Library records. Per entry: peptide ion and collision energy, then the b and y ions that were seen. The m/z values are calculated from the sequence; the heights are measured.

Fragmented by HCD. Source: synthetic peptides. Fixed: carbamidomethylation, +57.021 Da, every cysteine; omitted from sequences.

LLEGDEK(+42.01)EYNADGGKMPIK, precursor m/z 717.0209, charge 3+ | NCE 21
147.113	30	y1
227.175	210	b2
356.218	40	b3
357.250	10	y3
528.266	10	b5
597.303	30	y11++
661.824	50	y12++
730.428	10	y7
746.877	50	y13++
811.398	50	y14++
868.912	50	y15++
897.422	330	y16++
961.944	999	y17++
1018.486	100	y18++

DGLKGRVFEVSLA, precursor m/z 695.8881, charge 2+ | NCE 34
173.056	60	b2
203.139	529	y2
286.140	110	b3
290.171	100	y3
314.182	40	b6++
363.716	30	b7++
389.239	20	y4
414.235	20	b4
437.251	140	b8++
501.772	999	b9++
551.306	589	b10++
553.322	40	y10++
594.822	769	b11++
627.357	90	b6
638.375	30	y12++
651.364	90	b12++
726.426	70	b7
873.494	120	b8
920.520	20	y8
977.541	300	y9
1002.537	579	b9
1101.605	260	b10
1105.636	170	y10
1188.637	330	b11
1301.721	10	b12

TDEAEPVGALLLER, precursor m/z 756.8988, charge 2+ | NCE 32
175.119	50	y1
217.082	260	b2
304.162	30	y2
346.124	220	b3
417.162	180	b4
417.246	40	y3
484.300	70	y9++
530.330	40	y4
546.204	60	b5
643.414	50	y5
714.451	30	y6
771.472	170	y7
870.541	40	y8
967.594	999	y9
1096.636	110	y10
1167.673	70	y11
1296.716	20	y12

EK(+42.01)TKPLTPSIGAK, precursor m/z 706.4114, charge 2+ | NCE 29
147.113	90	y1
218.150	50	y2
275.171	150	y3
300.155	220	b2
388.255	50	y4
401.203	200	b3
442.266	20	y9++
506.314	40	y10++
529.298	10	b4
556.837	50	y11++
572.340	260	y6
597.840	20	b11++
641.890	120	y12++
673.388	70	y7
786.472	40	y8
883.525	999	y9
1011.620	120	y10
1024.567	30	b9
1112.667	200	y11
1137.651	40	b10
1194.673	10	b11
1265.710	40	b12

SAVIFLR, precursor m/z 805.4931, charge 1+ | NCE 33
159.076	110	b2
175.119	859	y1
258.145	999	b3
288.203	100	y2
371.229	549	b4
435.271	80	y3
518.297	390	b5

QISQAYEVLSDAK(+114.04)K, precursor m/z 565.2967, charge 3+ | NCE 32
147.113	20	y1
242.150	50	b2
329.182	40	b3
331.677	20	y5++
388.219	30	y6++
389.251	210	y2
457.241	60	b4
460.288	330	y3
528.278	260	b5
575.315	270	y4
662.347	999	y5
691.341	110	b6
774.389	30	b13++
775.431	500	y6
820.384	260	b7
874.499	140	y7
919.452	70	b8
1003.542	60	y8
1166.605	20	y9
1237.642	10	y10

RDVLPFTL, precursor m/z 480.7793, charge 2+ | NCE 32
132.102	190	y1
233.150	330	y2
242.648	10	b4++
272.135	40	b2
291.174	80	b5++
371.204	110	b3
415.232	40	b7++
477.271	20	y4
484.288	999	b4
581.341	30	b5
728.409	659	b6
829.457	140	b7

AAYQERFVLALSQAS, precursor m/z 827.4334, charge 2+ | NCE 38
106.050	160	y1
143.081	80	b2
177.087	60	y2
305.146	50	y3
306.145	40	b3
392.178	40	y4
433.711	100	b7++
434.203	70	b4
483.246	130	b8++
539.788	70	b9++
563.246	40	b5
575.306	30	b10++
719.347	280	b6
866.416	360	b7
965.484	649	b8
1078.568	589	b9
1149.605	999	b10
1220.663	40	y11
1262.689	190	b11
1349.721	90	b12

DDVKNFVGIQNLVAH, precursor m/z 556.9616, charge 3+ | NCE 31
156.077	999	y1
227.114	490	y2
231.061	110	b2
326.182	290	y3
330.130	40	b3
341.188	60	y6++
360.172	30	b6++
397.730	20	y7++
439.266	140	y4
458.225	60	b4
494.759	20	b9++
553.309	370	y5
558.788	30	b10++
572.267	100	b5
615.809	20	b11++
681.368	340	y6
719.336	480	b6
794.452	40	y7
818.404	90	b7
851.473	300	y8
875.426	450	b8
988.510	80	b9

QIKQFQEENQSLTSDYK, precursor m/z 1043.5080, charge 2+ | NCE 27
147.113	100	y1
242.150	140	b2
310.176	759	y2
370.245	90	b3
425.203	160	y3
498.303	150	b4
512.235	350	y4
613.283	470	y5
645.372	130	b5
726.367	120	y6
773.430	70	b6
813.399	340	y7
858.889	30	y14++
888.924	70	b15++
902.473	60	b7
922.937	999	y15++
941.457	80	y8
970.455	60	b16++
979.479	140	y16++
1031.516	80	b8
1055.500	260	y9
1145.559	50	b9
1184.543	270	y10
1273.617	40	b10
1313.586	310	y11
1360.649	30	b11
1441.644	280	y12
1473.733	60	b12
1574.781	70	b13
1588.713	490	y13
1661.813	20	b14
1716.771	270	y14
1776.840	180	b15
1844.866	70	y15

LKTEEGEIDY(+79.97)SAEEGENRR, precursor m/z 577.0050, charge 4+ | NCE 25
242.186	50	b2
380.688	30	y6++
394.195	40	b7++
445.210	80	y7++
469.184	210	y11+++
472.277	10	b4
480.728	120	y8++
506.879	410	y12+++
508.251	10	b9++
524.244	310	y9++
568.900	10	y14+++
601.319	20	b5
645.759	310	y10++
658.341	70	b6
703.273	999	y11++
731.310	30	y18+++
759.815	310	y12++
787.383	340	b7
852.847	40	y14++
900.467	40	b8
917.368	20	y15++
1015.494	40	b9